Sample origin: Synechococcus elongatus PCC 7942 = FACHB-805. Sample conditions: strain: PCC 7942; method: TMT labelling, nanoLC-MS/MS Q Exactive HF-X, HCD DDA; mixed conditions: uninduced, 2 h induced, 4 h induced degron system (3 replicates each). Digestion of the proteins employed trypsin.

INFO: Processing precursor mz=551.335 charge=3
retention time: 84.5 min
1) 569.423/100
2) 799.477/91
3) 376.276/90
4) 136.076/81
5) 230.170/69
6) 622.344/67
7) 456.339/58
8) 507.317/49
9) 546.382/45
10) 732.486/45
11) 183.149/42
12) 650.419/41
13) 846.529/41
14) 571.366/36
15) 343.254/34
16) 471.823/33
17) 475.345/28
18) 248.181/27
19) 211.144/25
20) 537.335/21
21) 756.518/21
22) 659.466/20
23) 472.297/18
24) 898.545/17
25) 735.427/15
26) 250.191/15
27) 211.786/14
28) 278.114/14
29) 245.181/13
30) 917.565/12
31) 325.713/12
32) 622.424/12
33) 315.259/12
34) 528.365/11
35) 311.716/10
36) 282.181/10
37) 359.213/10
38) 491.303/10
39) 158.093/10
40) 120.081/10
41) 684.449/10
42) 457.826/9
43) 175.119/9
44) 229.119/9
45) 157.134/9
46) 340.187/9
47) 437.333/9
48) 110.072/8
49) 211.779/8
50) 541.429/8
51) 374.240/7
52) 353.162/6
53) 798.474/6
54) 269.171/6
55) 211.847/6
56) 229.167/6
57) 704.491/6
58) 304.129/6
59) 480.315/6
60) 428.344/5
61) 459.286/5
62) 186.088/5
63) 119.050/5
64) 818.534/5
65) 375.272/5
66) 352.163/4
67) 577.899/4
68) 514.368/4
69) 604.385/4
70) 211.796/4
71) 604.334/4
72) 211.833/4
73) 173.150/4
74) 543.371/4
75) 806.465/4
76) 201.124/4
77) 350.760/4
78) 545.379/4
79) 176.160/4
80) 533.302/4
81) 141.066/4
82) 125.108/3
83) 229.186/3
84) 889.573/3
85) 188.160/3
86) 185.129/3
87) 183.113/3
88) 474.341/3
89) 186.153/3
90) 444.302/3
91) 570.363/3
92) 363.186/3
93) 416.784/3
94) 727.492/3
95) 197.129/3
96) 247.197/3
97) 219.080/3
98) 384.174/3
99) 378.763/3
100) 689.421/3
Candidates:
- [+229.1629]-LLLYNALDMK[+229.1629]	99%
Modifications: a TMT 6/10/11-plex tag on the N-terminus and a TMT 6/10/11-plex tag on K10; Formula: C71[13C]8H132N14[15N]2O19S; Matched intensity: 49%; Cleavages seen: 9 of 9; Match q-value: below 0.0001; Order not fixed by the main ion series: none
Fragment annotation: 136.076 = Imm-Y, 157.134 = internal AL-CO, 158.093 = internal NA-CO, 185.129 = internal AL, 186.088 = internal NA, 201.124 = internal LD-CO, 229.119 = internal LD, 230.170 = tag ion, 278.114 = internal YN, 315.259 = a1, 343.254 = b1, 359.213 = y4-H2O(2+), 376.276 = y1, 428.344 = a2, 456.339 = b2, 507.317 = y2, 541.429 = a3, 569.423 = b3, 604.334 = y3-H2O, 622.344 = y3, 704.491 = a4, 732.486 = b4, 735.427 = y4, 806.465 = y5, 818.534 = a5, 846.529 = b5, 889.573 = a6, 917.565 = b6
Likely also present: [+229.1629]-EIVIDVPLAVK[+229.1629]/3 at m/z 552.02, with 472.297 = b2, 475.345 = y2, 546.382 = y3, 571.366 = b3, 659.466 = y4, 684.449 = b4, 756.518 = y5, 799.477 = b5, 898.545 = b6